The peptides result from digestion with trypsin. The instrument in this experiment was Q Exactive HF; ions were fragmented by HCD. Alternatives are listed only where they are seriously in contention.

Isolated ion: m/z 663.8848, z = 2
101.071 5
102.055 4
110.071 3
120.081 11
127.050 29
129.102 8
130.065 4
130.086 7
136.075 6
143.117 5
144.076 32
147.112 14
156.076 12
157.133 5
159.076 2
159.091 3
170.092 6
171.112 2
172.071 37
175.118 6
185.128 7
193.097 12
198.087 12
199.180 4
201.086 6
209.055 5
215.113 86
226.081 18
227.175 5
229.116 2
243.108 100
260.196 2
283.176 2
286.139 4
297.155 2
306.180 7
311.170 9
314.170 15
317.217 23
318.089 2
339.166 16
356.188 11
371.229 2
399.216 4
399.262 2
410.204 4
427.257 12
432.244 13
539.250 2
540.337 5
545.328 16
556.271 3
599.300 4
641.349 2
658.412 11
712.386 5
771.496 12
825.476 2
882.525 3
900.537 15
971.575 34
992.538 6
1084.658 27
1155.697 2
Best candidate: (+57.02)-NALAELIIDGIK
Match confidence: 0.60
Measured neutral mass: 1325.755 Da
Ion assignments:
101.071 5 ?
102.055 4 imm. E
110.071 3 ?
120.081 11 ?
127.050 29 ?
129.102 8 y(1)-H2O
130.065 4 ?
130.086 7 y(1)-NH3
136.075 6 ?
143.117 5 int GI-CO
144.076 32 a(1)
147.112 14 y(1)
156.076 12 ?
157.133 5 int AL-CO
159.076 2 ?
159.091 3 ?
170.092 6 ?
171.112 2 int GI
172.071 37 b(1)
175.118 6 ?
185.128 7 int AL
193.097 12 ?
198.087 12 ?
199.180 4 int LI-CO
201.086 6 int AE
209.055 5 ?
215.113 86 a(2)
226.081 18 b(2)-NH3
227.175 5 int LI
229.116 2 int ID
243.108 100 b(2)
260.196 2 y(2)
283.176 2 ?
286.139 4 int IDG
297.155 2 ?
306.180 7 ?
311.170 9 ?
314.170 15 int LAE
317.217 23 y(3)
318.089 2 ?
339.166 16 b(3)-NH3
356.188 11 b(3)
371.229 2 ?
399.216 4 ?
399.262 2 ?
410.204 4 b(4)-NH3
427.257 12 int LAEL
432.244 13 y(4)
539.250 2 b(5)-NH3
540.337 5 ?
545.328 16 y(5)
556.271 3 b(5)
599.300 4 ?
641.349 2 ?
658.412 11 y(6)
712.386 5 ?
771.496 12 y(7)
825.476 2 ?
882.525 3 y(8)-H2O
900.537 15 y(8)
971.575 34 y(9)
992.538 6 b(9)-H2O
1084.658 27 y(10)
1155.697 2 y(11)